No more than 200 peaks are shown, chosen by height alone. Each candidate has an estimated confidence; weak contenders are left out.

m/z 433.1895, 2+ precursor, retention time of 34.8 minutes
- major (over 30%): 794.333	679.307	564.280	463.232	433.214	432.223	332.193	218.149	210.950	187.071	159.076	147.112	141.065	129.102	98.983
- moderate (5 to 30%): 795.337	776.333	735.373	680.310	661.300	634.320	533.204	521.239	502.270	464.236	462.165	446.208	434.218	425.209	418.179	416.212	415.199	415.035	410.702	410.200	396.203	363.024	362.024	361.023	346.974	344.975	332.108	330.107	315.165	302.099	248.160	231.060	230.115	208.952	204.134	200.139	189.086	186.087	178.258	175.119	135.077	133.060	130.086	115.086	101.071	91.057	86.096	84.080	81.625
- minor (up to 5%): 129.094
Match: ADDTMNAK
Est. probability: 0.99
Modified residues: none
Molecular formula: C33H56N10O15S
Monoisotopic mass: 864.3647 Da
Error: -0.3 ppm
Share of listed intensity explained: 55%
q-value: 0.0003
Annotated peaks: 84.080 (imm(K-NH3)), 129.102 (y1-H2O), 130.086 (y1-NH3), 147.112 (y1), 159.076 (a2), 186.087 (int. NA), 187.071 (b2), 200.139 (y2-H2O), 218.149 (y2), 231.060 (int. DD), 302.099 (b3), 315.165 (y3-NH3), 332.108 (int. DDT), 332.193 (y3), 446.208 (y4-NH3), 462.165 (int. DTMN), 463.232 (y4), 464.236 (y4 iso1), 564.280 (y5), 661.300 (y6-H2O), 679.307 (y6), 680.310 (y6 iso1), 794.333 (y7), 795.337 (y7 iso1)

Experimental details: Sample conditions: organism: Saccharomyces cerevisiae. The digesting enzyme was trypsin. The technique used to fragment the peptides was HCD.